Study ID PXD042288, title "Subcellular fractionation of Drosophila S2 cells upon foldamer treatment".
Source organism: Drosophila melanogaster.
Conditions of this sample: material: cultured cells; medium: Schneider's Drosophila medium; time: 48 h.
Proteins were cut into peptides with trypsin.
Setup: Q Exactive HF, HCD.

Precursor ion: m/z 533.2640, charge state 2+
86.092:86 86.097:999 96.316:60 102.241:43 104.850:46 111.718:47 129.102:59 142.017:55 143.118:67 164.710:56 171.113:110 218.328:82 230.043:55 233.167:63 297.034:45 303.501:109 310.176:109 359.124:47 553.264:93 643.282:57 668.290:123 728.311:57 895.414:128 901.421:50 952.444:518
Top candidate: IGGGIDQDYK (confidence 99%)
Calculated monoisotopic mass: 1064.5138 Da
Precursor error: -0.4 ppm
Intensity explained: 70%
Cleavages seen: 5 of 9
Protein: GEO05053p1 (BcDNA:LD06317, Q9W0P4)
Position in protein: 43-52
Neutral mass: 1064.513 Da
Order not fixed by the main ion series: G3-I5, Q7-D8, Y9-K10
Ions assigned:
86.097 → imm L/I
129.102 → y1-H2O
143.118 → a2
171.113 → b2
310.176 → y2
553.264 → y4
668.290 → y5
895.414 → y8
952.444 → y9